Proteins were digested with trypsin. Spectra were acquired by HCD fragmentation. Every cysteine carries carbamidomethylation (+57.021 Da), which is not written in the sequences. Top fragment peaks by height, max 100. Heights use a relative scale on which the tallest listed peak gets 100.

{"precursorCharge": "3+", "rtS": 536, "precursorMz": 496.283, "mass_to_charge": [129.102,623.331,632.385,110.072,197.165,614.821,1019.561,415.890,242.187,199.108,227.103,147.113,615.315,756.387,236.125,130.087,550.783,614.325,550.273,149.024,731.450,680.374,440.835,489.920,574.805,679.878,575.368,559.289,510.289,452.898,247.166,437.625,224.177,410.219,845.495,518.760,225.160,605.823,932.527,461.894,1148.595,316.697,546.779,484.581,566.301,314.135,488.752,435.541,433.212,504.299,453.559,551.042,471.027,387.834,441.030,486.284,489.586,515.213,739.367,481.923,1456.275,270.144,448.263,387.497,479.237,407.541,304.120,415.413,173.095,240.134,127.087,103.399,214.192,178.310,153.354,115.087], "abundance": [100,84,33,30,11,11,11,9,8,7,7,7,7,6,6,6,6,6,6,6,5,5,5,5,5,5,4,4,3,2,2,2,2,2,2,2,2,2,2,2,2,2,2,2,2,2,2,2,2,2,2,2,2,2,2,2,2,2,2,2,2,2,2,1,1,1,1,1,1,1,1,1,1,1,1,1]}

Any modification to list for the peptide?
Nope.

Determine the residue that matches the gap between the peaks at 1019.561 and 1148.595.
The distance between the peaks is 129.034, which fits the residue mass of glutamate (E), 129.043.

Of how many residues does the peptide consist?
The peptide is 14 residues long.

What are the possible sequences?
KIPESSNVGGSRKK [0.99]

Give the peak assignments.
{"y1": 147.113, "y5": 575.368, "y6": 632.385, "y6++": 316.697, "y7": 731.450, "y8": 845.495, "y9": 932.527, "y10": 1019.561, "y10++": 510.289, "y11": 1148.595, "y11++": 574.805, "y12++": 623.331, "y12+++": 415.890, "y13++": 679.878, "b2": 242.187, "b7": 756.387, "y1-H2O": 129.102, "y1-NH3": 130.087, "y12-H2O++": 614.325, "y12-NH3++": 614.821, "b2-H2O": 224.177, "b2-NH3": 225.160, "b7-NH3": 739.367, "a2": 214.192, "PE-CO internal": 199.108, "PE internal": 227.103, "PES internal": 314.135, "PESSN internal": 515.213, "y13++ isotope": 680.374}